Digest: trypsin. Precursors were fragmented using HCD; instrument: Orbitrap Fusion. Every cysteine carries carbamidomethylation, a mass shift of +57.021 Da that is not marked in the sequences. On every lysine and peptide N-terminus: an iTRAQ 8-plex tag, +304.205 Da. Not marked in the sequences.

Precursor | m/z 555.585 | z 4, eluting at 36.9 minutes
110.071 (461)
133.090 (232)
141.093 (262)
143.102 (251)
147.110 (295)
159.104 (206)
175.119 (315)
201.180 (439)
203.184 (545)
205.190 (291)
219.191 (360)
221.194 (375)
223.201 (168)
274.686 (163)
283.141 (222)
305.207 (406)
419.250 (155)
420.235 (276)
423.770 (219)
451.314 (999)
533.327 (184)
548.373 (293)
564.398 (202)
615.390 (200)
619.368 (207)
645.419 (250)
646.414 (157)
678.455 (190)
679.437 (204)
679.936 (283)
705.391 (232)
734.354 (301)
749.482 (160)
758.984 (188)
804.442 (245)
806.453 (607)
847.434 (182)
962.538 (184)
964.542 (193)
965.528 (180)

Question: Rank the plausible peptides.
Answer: {"NTVHLSWKPPK": "high"}

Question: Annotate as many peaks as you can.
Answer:
- 110.071: imm. H
- 274.686: y2(2+)
- 305.207: cleaved tag
- 419.250: b1
- 451.314: y1
- 548.373: y2
- 619.368: b3
- 645.419: y3

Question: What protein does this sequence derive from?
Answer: Titin (A0A480SN35), residues 10801 to 10811 (shared; other genes: 19).